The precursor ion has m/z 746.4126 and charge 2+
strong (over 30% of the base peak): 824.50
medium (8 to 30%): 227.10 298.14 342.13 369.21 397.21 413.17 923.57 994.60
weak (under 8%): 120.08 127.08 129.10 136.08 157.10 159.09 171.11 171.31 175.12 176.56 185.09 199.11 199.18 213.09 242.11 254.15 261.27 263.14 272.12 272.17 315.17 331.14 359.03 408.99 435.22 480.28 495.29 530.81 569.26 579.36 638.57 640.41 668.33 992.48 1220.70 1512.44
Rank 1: GVDPEAVPSPVVVAR (99%)
Modifications: none
Matched intensity: 75%
Observed mass: 1490.811 Da
Order taken from the database: G1-V2, P4-E5, P8-S9, P10-A14
Annotated peaks:
| m/z | ion |
|---|---|
| 175.12 | y(1)+ |
| 640.41 | y(6)+ |
| 824.50 | y(8)+ |
| 923.57 | y(9)+ |
| 994.60 | y(10)+ |
| 1220.70 | y(12)+ |
| 157.10 | b(2)+ |
| 272.12 | b(3)+ |
| 569.26 | b(6)+ |
| 668.33 | b(7)+ |
| 129.10 | a(2)+ |
| 171.11 | internal AV |
| 185.09 | internal PS |
| 199.11 | internal PE-CO |
| 213.09 | internal DP |
| 227.10 | internal PE |
| 298.14 | internal PEA |
| 342.13 | internal DPE |
| 397.21 | internal PEAV |
| 413.17 | internal DPEA |
| 480.28 | internal PSPVV |

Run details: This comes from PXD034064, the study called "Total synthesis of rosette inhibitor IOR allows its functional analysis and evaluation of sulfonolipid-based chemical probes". The peptides come from proteins digested with trypsin.